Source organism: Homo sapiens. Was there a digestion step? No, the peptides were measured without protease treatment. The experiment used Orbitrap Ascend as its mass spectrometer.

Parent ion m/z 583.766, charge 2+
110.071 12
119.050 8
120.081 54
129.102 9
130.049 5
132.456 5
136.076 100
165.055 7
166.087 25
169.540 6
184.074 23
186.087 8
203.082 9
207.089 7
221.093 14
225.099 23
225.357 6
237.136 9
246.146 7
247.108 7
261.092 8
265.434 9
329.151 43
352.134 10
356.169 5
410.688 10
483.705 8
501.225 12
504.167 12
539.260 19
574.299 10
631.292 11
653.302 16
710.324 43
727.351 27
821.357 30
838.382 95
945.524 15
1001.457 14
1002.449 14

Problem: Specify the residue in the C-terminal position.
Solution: Phenylalanine, F.

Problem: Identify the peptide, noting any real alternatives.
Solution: SHSNLNGQYF
Match probability: 99%

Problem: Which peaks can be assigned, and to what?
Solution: 110.071 = imm. H, 120.081 = imm. F, 136.076 = imm. Y, 166.087 = y1, 186.087 = int(GQ), 207.089 = b2-H2O, 225.099 = b2, 329.151 = y2, 410.688 = b8-H2O^2, 501.225 = b9^2, 539.260 = b5, 653.302 = b6, 710.324 = b7, 821.357 = b8-NH3, 838.382 = b8

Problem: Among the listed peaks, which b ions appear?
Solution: b2, b5, b6, b7, b8 and b9.